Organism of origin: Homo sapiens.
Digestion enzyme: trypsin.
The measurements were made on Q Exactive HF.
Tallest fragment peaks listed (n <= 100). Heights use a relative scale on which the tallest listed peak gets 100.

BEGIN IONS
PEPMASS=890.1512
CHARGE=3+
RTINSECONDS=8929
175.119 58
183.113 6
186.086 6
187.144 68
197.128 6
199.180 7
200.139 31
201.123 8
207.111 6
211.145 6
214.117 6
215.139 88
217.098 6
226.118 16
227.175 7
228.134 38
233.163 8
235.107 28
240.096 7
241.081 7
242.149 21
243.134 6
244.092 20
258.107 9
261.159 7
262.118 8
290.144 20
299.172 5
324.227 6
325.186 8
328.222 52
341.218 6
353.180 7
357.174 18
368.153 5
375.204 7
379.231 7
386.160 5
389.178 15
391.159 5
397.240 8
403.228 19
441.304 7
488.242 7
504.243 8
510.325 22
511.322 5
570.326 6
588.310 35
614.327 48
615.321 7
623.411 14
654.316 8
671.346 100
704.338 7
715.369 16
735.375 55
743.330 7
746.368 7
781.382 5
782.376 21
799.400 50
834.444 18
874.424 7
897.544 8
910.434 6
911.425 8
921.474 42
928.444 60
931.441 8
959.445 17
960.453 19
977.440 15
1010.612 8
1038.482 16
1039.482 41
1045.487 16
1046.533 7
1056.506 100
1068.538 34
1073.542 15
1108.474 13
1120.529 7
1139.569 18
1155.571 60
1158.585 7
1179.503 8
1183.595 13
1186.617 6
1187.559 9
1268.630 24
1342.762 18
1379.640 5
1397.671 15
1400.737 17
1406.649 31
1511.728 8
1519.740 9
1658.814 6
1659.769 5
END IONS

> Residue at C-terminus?
That is arginine (R).

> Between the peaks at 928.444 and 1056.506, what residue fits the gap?
The gap is 128.062, which matches glutamine (Q), residue mass 128.059.

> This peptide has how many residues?
23 residues.

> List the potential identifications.
TLILSLQQLFNELVQEQGPNLDR [0.99]

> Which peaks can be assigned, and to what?
- 175.119: y1
- 183.113: internal LS-H2O
- 186.086: internal QG
- 187.144: a2
- 197.128: b2-H2O
- 199.180: internal LI-CO
- 200.139: internal VQ-CO
- 201.123: internal LS
- 215.139: b2
- 227.175: internal LI
- 228.134: internal VQ
- 233.163: internal LF-CO
- 240.096: internal QE-H2O
- 242.149: internal LQ
- 243.134: internal EL
- 244.092: internal NE
- 258.107: internal QE
- 261.159: internal LF
- 262.118: internal FN
- 290.144: y2
- 325.186: internal PNL
- 328.222: b3
- 341.218: internal LVQ
- 357.174: internal NEL
- 375.204: internal LFN
- 391.159: internal FNE
- 403.228: y3
- 441.304: b4
- 504.243: internal LFNE
- 510.325: b5-H2O
- 614.327: y5
- 623.411: b6-H2O
- 654.316: y6-NH3
- 671.346: y6
- 781.382: y7-H2O
- 782.376: y7-NH3
- 799.400: y7
- 897.544: b8
- 910.434: y8-H2O
- 911.425: y8-NH3
- 928.444: y8
- 1010.612: b9
- 1038.482: y9-H2O
- 1039.482: y9-NH3
- 1056.506: y9
- 1155.571: y10
- 1511.728: y13
- 1658.814: y14